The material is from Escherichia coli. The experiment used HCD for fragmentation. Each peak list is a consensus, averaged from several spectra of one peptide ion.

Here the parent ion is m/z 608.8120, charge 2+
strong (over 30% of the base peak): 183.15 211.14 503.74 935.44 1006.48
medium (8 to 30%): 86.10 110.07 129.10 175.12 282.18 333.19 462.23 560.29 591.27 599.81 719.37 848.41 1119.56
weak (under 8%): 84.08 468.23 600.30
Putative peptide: PIASEKEEGTR
ID confidence: 99%
Mods: none
Formula: C50H85N15O20
Theoretical neutral mass: 1215.6095 Da
Bond coverage: 9 of 10
Protein's organism: Escherichia coli
Residues the ladder does not order: G9-T10
Explained peaks: imm K-17 (84.08), imm L/I (86.10), y1 (175.12), a2 (183.15), b2 (211.14), b3 (282.18), y3 (333.19), y4 (462.23), y8^2 (468.23), y9^2 (503.74), y10^2 (560.29), y5 (591.27), p-18^2 (599.81), p-17^2 (600.30), y6 (719.37), y7 (848.41), y8 (935.44), y9 (1006.48), y10 (1119.56)